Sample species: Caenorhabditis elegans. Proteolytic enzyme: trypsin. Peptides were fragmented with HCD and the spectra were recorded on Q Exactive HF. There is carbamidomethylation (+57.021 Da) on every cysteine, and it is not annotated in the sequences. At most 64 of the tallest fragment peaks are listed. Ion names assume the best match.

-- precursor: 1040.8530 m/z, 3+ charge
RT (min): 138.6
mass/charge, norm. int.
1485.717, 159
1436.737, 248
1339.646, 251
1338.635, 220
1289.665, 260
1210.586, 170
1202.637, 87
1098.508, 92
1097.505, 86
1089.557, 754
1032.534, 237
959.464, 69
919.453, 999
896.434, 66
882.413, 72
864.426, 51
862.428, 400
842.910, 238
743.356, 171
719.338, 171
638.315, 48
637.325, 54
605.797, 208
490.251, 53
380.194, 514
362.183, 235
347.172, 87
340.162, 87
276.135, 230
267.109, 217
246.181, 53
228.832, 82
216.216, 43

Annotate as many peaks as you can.
y2 = 246.181, y4 = 490.251, y5 = 637.325, y7 = 862.428, y8 = 919.453, y9 = 1032.534, y10 = 1089.557, y11 = 1202.637, y12 = 1289.665, y13 = 1436.737, b2 = 267.109, b3 = 380.194, b7 = 719.338, b8 = 882.413, b10 = 1097.505, b11 = 1210.586, b11^2 = 605.797, b12 = 1338.635, b13 = 1485.717, b13^2 = 743.356, b15^2 = 842.910, b3-H2O = 362.183, int QF = 276.135, int PGGQ = 340.162, int FQA = 347.172, b10+i = 1098.508, b12+i = 1339.646

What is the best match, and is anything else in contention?
HEIPGGQYTNLQFQAFSLGLGPQFDEVK - 0.99

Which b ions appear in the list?
b2, b3, b7, b8, b10, b11, b12, b13 and b15.

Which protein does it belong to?
Pyruvate carboxylase 1 (pyc-1, O17732), residues 860 to 887.

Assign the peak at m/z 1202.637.
The signal at m/z 1202.637 corresponds to y11, namely the last 11 residues (LGLGPQFDEVK), charge 1+.